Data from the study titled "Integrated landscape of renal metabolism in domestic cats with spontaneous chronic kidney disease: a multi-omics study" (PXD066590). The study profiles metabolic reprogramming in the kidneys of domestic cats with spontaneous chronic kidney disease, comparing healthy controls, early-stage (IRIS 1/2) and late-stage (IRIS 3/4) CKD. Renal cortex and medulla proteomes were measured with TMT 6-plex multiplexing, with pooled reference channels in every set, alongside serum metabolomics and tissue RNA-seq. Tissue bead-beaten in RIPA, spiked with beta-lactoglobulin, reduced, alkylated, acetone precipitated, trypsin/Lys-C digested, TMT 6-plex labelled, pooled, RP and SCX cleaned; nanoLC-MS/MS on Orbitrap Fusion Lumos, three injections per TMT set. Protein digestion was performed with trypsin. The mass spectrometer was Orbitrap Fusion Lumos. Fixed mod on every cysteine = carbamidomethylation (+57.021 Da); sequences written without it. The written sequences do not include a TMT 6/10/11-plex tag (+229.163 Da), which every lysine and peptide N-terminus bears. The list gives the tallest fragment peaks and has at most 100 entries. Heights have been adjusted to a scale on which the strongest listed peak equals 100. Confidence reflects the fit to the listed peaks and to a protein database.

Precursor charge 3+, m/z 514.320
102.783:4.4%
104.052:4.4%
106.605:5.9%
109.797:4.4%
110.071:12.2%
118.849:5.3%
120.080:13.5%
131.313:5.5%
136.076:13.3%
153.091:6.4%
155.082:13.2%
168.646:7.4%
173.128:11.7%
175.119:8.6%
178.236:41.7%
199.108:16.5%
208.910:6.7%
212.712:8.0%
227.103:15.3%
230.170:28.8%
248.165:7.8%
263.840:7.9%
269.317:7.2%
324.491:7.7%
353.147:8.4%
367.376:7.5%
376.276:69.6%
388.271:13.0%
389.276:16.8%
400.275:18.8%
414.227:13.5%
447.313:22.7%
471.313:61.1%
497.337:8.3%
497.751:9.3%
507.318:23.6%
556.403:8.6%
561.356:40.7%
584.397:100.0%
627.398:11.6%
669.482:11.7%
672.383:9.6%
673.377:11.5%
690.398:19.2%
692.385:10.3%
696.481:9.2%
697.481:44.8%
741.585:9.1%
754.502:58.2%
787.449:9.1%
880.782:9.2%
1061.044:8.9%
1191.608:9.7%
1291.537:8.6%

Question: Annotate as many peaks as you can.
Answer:
ion	m/z
b4+	584.397
y1+	376.276
b3+	471.313
b6+	754.502
b5+	697.481
y3+	561.356
intact tag	230.170
y2+	447.313
y4+	690.398
b2+	400.275
internal-PE-CO	199.108
internal-PE	227.103
y6-NH3++	414.227
internal-GP	155.082
a5+	669.482
y4-NH3+	673.377
y4-H2O+	672.383
y5+	787.449
a4+	556.403

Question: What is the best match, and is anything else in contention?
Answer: GLALLGPENAK
Confidence: 0.99
Other candidates: -